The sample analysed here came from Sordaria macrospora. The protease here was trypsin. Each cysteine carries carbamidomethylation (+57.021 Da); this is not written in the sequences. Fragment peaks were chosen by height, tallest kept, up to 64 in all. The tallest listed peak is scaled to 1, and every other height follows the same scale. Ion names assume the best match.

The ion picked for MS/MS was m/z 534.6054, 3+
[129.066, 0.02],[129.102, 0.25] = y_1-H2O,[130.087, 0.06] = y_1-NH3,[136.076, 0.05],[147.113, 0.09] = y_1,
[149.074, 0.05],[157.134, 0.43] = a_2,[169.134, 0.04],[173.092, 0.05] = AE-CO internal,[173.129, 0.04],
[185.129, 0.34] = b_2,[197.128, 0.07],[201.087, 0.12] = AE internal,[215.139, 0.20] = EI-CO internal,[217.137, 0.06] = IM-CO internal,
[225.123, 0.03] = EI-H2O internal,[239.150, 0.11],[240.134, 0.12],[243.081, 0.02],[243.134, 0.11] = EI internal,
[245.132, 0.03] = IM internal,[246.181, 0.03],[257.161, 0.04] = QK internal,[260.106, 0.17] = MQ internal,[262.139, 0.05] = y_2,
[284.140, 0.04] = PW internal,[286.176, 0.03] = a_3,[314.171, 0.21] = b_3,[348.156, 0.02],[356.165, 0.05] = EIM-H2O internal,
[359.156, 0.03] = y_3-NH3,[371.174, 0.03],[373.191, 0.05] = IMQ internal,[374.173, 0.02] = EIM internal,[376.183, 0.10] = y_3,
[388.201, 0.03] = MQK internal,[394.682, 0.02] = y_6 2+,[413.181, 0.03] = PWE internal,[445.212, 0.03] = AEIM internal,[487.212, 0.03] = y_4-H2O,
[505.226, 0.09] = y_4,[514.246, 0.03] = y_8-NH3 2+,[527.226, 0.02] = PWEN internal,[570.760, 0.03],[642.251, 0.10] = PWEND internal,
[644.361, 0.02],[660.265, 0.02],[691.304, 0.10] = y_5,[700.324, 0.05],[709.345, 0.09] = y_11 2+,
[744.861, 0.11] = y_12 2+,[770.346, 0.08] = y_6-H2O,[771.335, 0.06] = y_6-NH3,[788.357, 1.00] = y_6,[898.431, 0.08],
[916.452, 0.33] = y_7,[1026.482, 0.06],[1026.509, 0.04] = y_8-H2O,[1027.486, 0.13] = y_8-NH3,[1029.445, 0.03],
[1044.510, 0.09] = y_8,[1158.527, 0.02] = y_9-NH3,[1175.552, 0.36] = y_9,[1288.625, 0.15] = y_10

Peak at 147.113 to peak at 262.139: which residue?
The gap amounts to 115.026; the matching residue is aspartate (D) at residue mass 115.027.

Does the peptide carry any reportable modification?
No modifications to list.

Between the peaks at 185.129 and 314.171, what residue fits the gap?
Peak-to-peak difference 129.042; matches glutamate (E), residue mass 129.043.

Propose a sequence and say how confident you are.
LAEIMQKPWENDK
Confidence in the match: 99%

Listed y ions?
y1, y2, y3, y4, y5, y6, y7, y8, y9, y10, y11 and y12.

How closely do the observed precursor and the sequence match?
The calculated value is m/z 534.6046, and the resulting error is +1.5 ppm.

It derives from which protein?
V-type proton ATPase subunit H (SMACR_04272, A0A8S9A232), residues 406 to 418.